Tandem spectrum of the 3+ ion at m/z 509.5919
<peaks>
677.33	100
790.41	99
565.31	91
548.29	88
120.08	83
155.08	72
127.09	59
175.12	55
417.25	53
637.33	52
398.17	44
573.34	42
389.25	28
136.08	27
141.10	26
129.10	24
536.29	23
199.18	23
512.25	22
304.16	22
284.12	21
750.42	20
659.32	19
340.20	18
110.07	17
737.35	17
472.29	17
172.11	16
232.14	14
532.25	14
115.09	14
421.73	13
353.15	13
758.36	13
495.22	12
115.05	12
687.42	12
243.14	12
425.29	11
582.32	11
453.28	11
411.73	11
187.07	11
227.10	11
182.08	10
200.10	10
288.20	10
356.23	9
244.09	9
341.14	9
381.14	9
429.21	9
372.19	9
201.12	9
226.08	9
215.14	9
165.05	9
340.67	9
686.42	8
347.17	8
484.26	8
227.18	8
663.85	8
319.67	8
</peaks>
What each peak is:
175.12  y(1)
304.16  y(2)
417.25  y(3)
548.29  y(4)
677.33  y(5)
790.41  y(6)
565.31  y(8)^2
155.08  b(2)
284.12  b(3)
398.17  b(4)
495.22  b(5)
737.35  b(6)
659.32  y(5)-H2O
381.14  b(4)-NH3
127.09  a(2)
215.14  internal LE-CO
226.08  internal EN-H2O
227.10  internal PE
243.14  internal LE
244.09  internal EN
340.20  internal PK(gg)
341.14  internal PEN
356.23  internal K(gg)L
453.28  internal PK(gg)L
582.32  internal PK(gg)LE
Potential peptides:
1) GPENPK(gg)LEMLER: 99%
Mods: a diglycine remnant of ubiquitin on K6
Calculated mass: 1525.7559 Da
Matched intensity: 56%
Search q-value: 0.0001
From protein: ATP-dependent RNA helicase DHX58 (Dhx58, Q99J87)

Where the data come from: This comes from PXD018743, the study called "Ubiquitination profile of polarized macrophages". The origin of the sample is Mus musculus. Protein digestion was performed with trypsin. Spectra were acquired by HCD fragmentation; the instrument was Q Exactive.